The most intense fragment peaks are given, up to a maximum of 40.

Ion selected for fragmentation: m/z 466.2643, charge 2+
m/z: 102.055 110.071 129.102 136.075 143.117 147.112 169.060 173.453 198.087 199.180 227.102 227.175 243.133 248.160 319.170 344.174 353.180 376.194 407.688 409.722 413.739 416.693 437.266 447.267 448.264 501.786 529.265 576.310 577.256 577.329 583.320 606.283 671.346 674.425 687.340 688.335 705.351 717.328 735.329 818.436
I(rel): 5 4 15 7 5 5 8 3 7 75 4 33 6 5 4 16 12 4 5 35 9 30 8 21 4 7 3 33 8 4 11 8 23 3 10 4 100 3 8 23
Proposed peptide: ILEEGSRK (0.99)
PTMs: none; Elemental formula: C39H70N12O14; Mass error: +0.6 ppm; Share of listed intensity explained: 67%; Bond coverage: 5 of 7; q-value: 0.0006; Precursor neutral mass: 930.514 Da; Order not shown by the fragments: G5-R7
Marked peaks: 147.11 (y1 +K), 447.27 (y4 +GSR), 576.31 (y5 +E), 705.35 (y6 +E), 353.18 (y6^2+), 818.44 (y7 +L), 409.72 (y7^2+), 227.18 (b2 +IL), 129.10 (y1-H2O), 687.34 (y6-H2O), 344.17 (y6-H2O^2+), 199.18 (a2), 243.13 (LE internal), 102.06 (imm(E))

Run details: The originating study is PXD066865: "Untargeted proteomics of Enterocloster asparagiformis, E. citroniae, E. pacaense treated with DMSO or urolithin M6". Sample details: material: cell lysate; treatment: vehicle (DMSO); time: 4 h. Protease used: trypsin. The spectra were recorded on Orbitrap Fusion.